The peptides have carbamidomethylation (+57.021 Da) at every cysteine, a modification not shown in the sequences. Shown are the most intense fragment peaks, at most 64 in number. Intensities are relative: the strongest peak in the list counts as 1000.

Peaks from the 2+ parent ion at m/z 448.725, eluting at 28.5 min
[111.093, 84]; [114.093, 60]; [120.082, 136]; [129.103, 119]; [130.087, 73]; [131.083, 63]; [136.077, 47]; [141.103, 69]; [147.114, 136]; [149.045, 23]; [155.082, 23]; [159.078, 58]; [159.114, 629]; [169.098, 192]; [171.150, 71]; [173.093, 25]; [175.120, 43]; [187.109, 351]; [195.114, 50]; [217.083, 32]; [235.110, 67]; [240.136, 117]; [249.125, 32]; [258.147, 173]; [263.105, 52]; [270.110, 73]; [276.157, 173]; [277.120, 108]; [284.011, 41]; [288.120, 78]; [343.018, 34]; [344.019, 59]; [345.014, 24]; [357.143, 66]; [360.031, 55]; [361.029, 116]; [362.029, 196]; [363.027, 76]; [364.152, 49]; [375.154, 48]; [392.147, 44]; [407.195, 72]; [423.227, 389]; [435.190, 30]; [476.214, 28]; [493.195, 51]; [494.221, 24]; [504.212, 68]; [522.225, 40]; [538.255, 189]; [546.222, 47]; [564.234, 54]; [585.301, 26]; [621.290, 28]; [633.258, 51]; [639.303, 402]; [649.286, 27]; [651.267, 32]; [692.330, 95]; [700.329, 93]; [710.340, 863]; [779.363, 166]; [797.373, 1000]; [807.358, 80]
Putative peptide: VSATDFEK
Confidence in the match: 99%
Runners-up: none in contention
Calculated monoisotopic mass: 895.4287 Da
Bonds covered: 7 of 7
Protein match: Ketohexokinase (KHK, P50053)
Residues: 120-127
Organism: Homo sapiens
Annotation:
147.114,y1
276.157,y2
423.227,y3
538.255,y4
639.303,y5
710.340,y6
797.373,y7
187.109,b2
258.147,b3
621.290,b6
129.103,y1-H2O
130.087,y1-NH3
692.330,y6-H2O
779.363,y7-H2O
169.098,b2-H2O
240.136,b3-H2O
159.114,a2
131.083,internal-SA-CO
155.082,internal-AT-H2O
159.078,internal-SA
173.093,internal-AT
217.083,internal-TD
235.110,internal-DF-CO
249.125,internal-FE-CO
263.105,internal-DF
270.110,internal-ATD-H2O
277.120,internal-FE
288.120,internal-ATD
364.152,internal-TDF
375.154,internal-SATD
392.147,internal-DFE
435.190,internal-ATDF
493.195,internal-TDFE
120.082,F immonium

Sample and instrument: The sample was sourced from Homo sapiens. The peptide ions were fragmented by HCD.